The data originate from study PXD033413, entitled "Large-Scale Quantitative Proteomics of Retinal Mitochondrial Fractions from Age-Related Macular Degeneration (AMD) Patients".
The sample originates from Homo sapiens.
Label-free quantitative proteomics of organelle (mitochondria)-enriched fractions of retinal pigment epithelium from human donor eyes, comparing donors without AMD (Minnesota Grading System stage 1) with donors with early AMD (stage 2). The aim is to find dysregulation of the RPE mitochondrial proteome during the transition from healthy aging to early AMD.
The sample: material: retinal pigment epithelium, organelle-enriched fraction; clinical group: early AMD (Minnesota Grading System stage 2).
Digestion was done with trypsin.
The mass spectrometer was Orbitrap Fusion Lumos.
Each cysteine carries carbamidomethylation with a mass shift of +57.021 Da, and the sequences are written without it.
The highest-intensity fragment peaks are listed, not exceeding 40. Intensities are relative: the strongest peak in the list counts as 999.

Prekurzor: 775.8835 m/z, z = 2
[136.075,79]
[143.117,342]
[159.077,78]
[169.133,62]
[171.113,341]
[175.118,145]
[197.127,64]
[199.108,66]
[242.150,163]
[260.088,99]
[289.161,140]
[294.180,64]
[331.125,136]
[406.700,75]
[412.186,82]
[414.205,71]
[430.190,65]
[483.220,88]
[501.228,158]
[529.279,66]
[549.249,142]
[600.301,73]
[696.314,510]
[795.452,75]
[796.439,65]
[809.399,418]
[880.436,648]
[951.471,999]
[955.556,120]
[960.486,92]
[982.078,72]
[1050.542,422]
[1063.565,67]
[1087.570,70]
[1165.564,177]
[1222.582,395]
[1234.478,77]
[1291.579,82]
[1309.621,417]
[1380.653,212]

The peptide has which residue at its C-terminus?
R, that is, arginine.

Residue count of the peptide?
The peptide has 15 residues.

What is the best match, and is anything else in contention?
#1 GLASGDVAAIFMENR (prob. 0.99)

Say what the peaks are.
a2: 143.117
AS internal: 159.077
b2: 171.113
y1: 175.118
b3: 242.150
SGD internal: 260.088
y2: 289.161
ASGD internal: 331.125
b6-H2O: 483.220
b6: 501.228
y4: 549.249
b7: 600.301
y5: 696.314
y6: 809.399
y7: 880.436
y8: 951.471
y9: 1050.542
y10: 1165.564
y11: 1222.582
y12: 1309.621
y13: 1380.653

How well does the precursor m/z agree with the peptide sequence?
The calculated m/z equals 775.8852; accordingly, the error equals -2.2 ppm.

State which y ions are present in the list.
y1, y2, y4, y5, y6, y7, y8, y9, y10, y11, y12 and y13.

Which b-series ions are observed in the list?
b2, b3, b6 and b7.

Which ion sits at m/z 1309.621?
Assignment for m/z 1309.621: y12, i.e. the last 12 residues (SGDVAAIFMENR), charge 1+.